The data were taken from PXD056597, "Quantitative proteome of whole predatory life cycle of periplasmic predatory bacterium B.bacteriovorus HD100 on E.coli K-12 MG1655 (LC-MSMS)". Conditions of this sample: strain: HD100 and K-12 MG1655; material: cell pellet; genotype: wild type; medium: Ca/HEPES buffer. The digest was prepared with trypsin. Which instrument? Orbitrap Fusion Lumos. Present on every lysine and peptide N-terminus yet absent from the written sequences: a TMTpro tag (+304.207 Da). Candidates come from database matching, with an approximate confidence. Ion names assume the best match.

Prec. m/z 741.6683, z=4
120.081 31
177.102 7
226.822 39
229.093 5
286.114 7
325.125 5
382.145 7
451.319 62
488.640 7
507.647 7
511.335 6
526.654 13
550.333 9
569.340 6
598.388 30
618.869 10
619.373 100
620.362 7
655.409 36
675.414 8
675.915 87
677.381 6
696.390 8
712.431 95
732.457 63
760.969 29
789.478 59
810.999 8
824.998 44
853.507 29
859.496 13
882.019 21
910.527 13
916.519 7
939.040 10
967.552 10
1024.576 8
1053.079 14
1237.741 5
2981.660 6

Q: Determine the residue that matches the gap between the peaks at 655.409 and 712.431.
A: A difference of 57.022 is observed; it matches glycine (G), residue mass 57.021.

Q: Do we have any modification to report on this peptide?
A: None.

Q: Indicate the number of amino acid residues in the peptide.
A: The peptide has 24 residues.

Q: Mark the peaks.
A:
ion	m/z
imm. F	120.081
int. GGGG	229.093
y1	451.319
b4^2	511.335
y2	598.388
b6^2	619.373
y3	655.409
b7^2	675.915
y4	712.431
b8^2	732.457
b9^2	760.969
b10^2	789.478
b11^2	824.998
b12^2	853.507
y5	859.496
b13^2	882.019
b14^2	910.527
y6	916.519
b15^2	939.040
b16^2	967.552
b18^2	1024.576
b19^2	1053.079
b6	1237.741

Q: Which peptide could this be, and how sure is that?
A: KGLNTDILGGAGGGGGGGGFGGFK
Certainty: 99%

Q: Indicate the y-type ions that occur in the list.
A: y1, y2, y3, y4, y5 and y6.

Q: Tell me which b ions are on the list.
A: b4, b6, b7, b8, b9, b10, b11, b12, b13, b14, b15, b16, b18 and b19.

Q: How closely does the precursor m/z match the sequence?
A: Taking 741.6684 as the calculated m/z, the error equals -0.2 ppm.